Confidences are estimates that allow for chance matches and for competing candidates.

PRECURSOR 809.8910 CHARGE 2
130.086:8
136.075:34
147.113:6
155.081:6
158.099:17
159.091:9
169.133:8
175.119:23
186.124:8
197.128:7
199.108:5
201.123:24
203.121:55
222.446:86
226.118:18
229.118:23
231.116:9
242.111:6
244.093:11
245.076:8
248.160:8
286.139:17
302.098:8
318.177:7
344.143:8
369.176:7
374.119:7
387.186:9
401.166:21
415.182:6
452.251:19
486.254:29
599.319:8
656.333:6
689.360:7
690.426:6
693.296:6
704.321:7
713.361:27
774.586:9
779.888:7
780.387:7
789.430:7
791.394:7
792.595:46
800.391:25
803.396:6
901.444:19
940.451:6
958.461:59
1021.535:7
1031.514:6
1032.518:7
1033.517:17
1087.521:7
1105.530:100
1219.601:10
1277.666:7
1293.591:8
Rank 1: VEDGIFGTSGGFGFTK
Confidence: almost certain, 99%
Mods: none
Chemical formula: C74H107N17O24
Calculated monoisotopic mass: 1617.7675 Da
Error: -0.0 ppm
Backbone bonds with an ion: 13 of 15
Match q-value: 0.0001
Protein match: Photosystem II 22 kDa protein, chloroplastic (KK1_001349, A0A151SK37)
Residues: 80-95
Species: Cajanus cajan
Observed mass: 1617.767 Da
Residues whose order the peaks leave open: V1-E2, G13-F14
Ions assigned: y1 (147.11), y2 (248.16), y4 (452.25), y5 (599.32), y6 (656.33), y7 (713.36), y8 (800.39), y9 (901.44), y10 (958.46), y11 (1105.53), b2 (229.12), b3 (344.14), b4 (401.17), y1-NH3 (130.09), y10-H2O (940.45), y11-H2O (1087.52), a2 (201.12), int. DGI (286.14), int. EDG (302.10), int. EDGI (415.18)

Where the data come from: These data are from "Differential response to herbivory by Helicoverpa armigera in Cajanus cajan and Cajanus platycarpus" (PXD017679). Species: Cajanus cajan. Sample details: material: leaf. Proteins were subjected to digestion with trypsin. Instrument used: Q Exactive HF.